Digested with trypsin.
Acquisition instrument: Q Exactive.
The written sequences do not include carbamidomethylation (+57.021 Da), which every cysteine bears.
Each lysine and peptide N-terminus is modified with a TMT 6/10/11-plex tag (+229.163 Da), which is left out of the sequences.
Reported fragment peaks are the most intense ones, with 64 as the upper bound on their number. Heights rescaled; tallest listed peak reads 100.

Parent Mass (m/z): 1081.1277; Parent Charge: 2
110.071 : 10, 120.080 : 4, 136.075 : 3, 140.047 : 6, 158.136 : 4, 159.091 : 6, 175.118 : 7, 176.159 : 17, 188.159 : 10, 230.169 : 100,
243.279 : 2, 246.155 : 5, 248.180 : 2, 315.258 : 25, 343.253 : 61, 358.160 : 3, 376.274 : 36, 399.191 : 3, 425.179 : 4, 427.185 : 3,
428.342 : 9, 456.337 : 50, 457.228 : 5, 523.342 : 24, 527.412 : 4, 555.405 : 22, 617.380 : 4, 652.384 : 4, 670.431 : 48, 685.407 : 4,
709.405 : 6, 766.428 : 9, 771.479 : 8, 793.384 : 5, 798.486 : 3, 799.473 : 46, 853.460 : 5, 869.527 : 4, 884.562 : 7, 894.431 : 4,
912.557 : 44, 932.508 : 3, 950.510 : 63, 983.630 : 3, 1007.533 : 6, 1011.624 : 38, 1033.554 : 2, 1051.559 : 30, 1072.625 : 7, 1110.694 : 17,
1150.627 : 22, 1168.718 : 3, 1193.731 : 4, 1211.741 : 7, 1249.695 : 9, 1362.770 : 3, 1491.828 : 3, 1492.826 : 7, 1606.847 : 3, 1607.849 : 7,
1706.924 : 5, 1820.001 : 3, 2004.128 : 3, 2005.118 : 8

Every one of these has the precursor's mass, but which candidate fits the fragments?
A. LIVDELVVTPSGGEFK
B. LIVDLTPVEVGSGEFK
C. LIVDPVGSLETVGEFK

Best fit: A

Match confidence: 99%
Fragment assignments: 120.080 immonium F, 230.169 intact tag, 315.258 a1, 343.253 b1, 358.160 int(DEL), 376.274 y1, 428.342 a2, 456.337 b2, 457.228 int(IVDE), 523.342 y2, 527.412 a3, 555.405 b3, 652.384 y3, 670.431 b4, 709.405 y4, 766.428 y5, 771.479 a5, 799.473 b5, 853.460 y6, 884.562 a6, 912.557 b6, 932.508 y7-H2O, 950.510 y7, 983.630 a7, 1011.624 b7, 1033.554 y8-H2O, 1051.559 y8, 1110.694 b8, 1150.627 y9, 1193.731 b9-H2O, 1211.741 b9, 1249.695 y10, 1362.770 y11, 1491.828 y12, 1606.847 y13